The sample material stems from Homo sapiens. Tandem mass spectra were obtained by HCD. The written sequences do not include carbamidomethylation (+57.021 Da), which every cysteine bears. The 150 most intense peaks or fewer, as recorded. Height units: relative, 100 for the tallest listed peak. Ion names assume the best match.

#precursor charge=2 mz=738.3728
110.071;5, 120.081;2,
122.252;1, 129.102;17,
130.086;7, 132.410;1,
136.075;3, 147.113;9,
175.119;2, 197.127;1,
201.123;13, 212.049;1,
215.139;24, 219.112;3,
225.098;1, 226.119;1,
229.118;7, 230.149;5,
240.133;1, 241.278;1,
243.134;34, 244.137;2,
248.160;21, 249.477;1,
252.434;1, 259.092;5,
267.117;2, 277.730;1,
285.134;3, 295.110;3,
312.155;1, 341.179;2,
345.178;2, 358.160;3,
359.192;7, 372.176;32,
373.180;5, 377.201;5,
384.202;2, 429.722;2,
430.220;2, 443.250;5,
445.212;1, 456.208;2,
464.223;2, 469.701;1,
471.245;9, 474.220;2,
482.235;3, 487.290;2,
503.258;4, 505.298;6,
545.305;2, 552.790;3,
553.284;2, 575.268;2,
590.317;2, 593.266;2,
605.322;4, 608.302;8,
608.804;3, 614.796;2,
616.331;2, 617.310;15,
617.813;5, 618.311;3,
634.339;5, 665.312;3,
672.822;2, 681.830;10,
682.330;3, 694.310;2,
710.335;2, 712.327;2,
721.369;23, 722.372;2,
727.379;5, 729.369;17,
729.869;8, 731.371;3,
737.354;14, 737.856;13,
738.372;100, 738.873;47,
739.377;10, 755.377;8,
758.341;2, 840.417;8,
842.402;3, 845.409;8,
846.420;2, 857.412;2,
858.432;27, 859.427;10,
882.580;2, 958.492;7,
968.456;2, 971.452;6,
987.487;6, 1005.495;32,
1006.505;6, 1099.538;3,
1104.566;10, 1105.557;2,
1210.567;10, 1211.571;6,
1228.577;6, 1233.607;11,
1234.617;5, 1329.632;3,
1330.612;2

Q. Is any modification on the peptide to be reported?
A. None to report.

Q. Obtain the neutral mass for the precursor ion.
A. By the relation M = (m/z − 1.00728) × 2, M is 1474.731 Da.

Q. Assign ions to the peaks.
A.
| m/z | ion |
|---|---|
| 147.113 | y1 +K |
| 248.160 | y2 +T |
| 377.201 | y3 +E |
| 505.298 | y4 +K |
| 634.339 | y5 +E |
| 721.369 | y6 +S |
| 858.432 | y7 +H |
| 429.722 | y7(2+) |
| 1005.495 | y8 +F |
| 503.258 | y8(2+) |
| 1104.566 | y9 +V |
| 552.790 | y9(2+) |
| 1233.607 | y10 +E |
| 617.310 | y10(2+) |
| 681.830 | y11(2+) +E |
| 243.134 | b2 +LE |
| 372.176 | b3 +E |
| 471.245 | b4 +V |
| 755.377 | b6 +FH |
| 842.402 | b7 +S |
| 971.452 | b8 +E |
| 1099.538 | b9 +K |
| 1228.577 | b10 +E |
| 614.796 | b10(2+) |
| 1329.632 | b11 +T |
| 665.312 | b11(2+) |
| 129.102 | y1-H2O |
| 130.086 | y1-NH3 |
| 230.149 | y2-H2O |
| 359.192 | y3-H2O |
| 487.290 | y4-H2O |
| 616.331 | y5-H2O |
| 840.417 | y7-H2O |
| 987.487 | y8-H2O |
| 608.302 | y10-H2O(2+) |
| 672.822 | y11-H2O(2+) |
| 1210.567 | b10-H2O |
| 215.139 | a2 |
| 443.250 | a4 |
| 727.379 | a6 |
| 729.369 | p-H2O(2+) |
| 738.372 | p(2+) |
| 201.123 | int(EV-CO) |
| 225.098 | int(HS) |
| 229.118 | int(EV) |
| 259.092 | int(EE) |
| 285.134 | int(FH) |
| 345.178 | int(SEK) |
| 358.160 | int(EEV) |
| 384.202 | int(VFH) |
| 474.220 | int(SEKE) |
| 482.235 | int(HSEK) |
| 110.071 | imm. H |
| 120.081 | imm. F |
| 244.137 | b2 13C |
| 373.180 | b3 13C |
| 430.220 | y7(2+) 13C |
| 608.804 | y10-H2O(2+) 13C |
| 617.813 | y10(2+) 13C |
| 618.311 | y10(2+) 13C2 |
| 682.330 | y11(2+) 13C |
| 722.372 | y6 13C |
| 729.869 | p-H2O(2+) 13C |
| 738.873 | p(2+) 13C |
| 739.377 | p(2+) 13C2 |
| 1006.505 | y8 13C |
| 1211.571 | b10-H2O 13C |
| 1234.617 | y10 13C |

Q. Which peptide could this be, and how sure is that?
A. LEEVFHSEKETK
Assignment confidence: near certain, 99%

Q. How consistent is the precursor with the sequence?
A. m/z calculated: 738.3725. Resulting error: +0.5 ppm.

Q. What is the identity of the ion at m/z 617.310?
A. m/z 617.310 corresponds to y10(2+), i.e. the last 10 residues (EVFHSEKETK), charge 2+.